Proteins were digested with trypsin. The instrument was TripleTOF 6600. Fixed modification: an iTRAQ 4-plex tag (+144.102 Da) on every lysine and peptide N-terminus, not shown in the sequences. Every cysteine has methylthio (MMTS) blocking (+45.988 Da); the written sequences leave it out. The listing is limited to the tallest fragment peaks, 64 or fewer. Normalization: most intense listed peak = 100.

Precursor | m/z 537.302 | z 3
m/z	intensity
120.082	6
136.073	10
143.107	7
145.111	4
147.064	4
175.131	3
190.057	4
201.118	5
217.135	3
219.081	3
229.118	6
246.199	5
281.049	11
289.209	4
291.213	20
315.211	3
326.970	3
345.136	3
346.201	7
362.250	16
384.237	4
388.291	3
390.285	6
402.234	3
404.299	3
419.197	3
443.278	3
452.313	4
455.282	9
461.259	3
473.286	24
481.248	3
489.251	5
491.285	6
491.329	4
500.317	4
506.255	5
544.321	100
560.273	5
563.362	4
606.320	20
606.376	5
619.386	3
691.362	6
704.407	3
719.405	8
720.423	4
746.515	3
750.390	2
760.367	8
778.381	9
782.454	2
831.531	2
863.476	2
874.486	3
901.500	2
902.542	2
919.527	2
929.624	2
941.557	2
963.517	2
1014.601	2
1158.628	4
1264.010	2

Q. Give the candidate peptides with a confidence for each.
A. GLSAAM[Oxidation]SLLDEAK (90%)

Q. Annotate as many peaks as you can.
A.
| m/z | ion |
|---|---|
| 219.08 | AM[Oxidation] internal |
| 229.12 | LD internal |
| 291.21 | y1 |
| 315.21 | b2 |
| 362.25 | y2 |
| 384.24 | b3-H2O |
| 419.20 | AM[Oxidation]SL internal |
| 455.28 | b4-H2O |
| 473.29 | b4 |
| 544.32 | b5 |
| 606.32 | y4 |
| 691.36 | b6 |
| 719.41 | y5 |
| 750.39 | a7 |
| 760.37 | b7-H2O |
| 778.38 | b7 |
| 901.50 | y7-H2O |
| 919.53 | y7 |

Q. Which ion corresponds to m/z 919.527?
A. m/z: 919.527 | Ion: y7 | Description: the last 7 residues (SLLDEAK), charge 1+

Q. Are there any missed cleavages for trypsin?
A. None.

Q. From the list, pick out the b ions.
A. b2, b4, b5, b6 and b7.